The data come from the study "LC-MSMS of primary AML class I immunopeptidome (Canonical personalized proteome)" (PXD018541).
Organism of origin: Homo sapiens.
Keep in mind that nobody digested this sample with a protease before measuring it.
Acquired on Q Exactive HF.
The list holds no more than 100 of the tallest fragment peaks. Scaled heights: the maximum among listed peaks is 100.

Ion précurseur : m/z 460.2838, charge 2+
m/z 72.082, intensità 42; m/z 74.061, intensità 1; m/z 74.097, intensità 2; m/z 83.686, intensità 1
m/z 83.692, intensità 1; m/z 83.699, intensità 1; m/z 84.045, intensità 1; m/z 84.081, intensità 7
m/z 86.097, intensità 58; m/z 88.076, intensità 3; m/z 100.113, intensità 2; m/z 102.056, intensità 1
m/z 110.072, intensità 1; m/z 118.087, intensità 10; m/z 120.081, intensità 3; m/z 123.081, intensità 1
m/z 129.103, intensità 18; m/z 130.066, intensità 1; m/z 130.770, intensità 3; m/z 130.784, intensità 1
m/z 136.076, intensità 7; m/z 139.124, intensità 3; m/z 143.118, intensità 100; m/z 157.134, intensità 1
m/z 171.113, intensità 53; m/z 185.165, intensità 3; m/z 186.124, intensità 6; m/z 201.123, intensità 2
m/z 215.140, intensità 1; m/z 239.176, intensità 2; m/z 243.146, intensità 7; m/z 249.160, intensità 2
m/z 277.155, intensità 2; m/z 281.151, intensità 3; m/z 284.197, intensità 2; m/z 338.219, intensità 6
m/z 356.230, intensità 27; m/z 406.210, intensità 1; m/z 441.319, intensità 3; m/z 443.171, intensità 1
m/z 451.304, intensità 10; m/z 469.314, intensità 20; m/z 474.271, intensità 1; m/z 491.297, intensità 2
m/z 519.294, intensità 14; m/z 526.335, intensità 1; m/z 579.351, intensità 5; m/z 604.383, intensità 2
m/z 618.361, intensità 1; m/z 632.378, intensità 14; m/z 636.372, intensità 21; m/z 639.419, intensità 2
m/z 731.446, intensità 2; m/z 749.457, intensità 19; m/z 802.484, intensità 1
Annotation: 118.087 -> y(1); 281.151 -> y(2); 579.351 -> y(5); 636.372 -> y(6); 749.457 -> y(7); 171.113 -> b(2); 284.197 -> b(3); 526.335 -> b(6); 639.419 -> b(7); 802.484 -> b(8); 143.118 -> a(2); 186.124 -> int. GK; 243.146 -> int. GGK; 249.160 -> int. LY-CO; 277.155 -> int. LY; 356.230 -> int. LGGK; 72.082 -> Imm-V; 84.081 -> Imm-K-NH3; 86.097 -> Imm-L/I; 136.076 -> Imm-Y
Top candidate: AVLGGKLYV
Confidence in the match: 0.99
Also possible: none close
Formula: C44H74N10O11
Monoisotopic mass: 918.5539 Da
Mass error: -0.9 ppm
Intensity explained: 74%
Bond coverage: 6 of 8
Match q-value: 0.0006
Residues the ladder does not order: A1-V2, G5-K6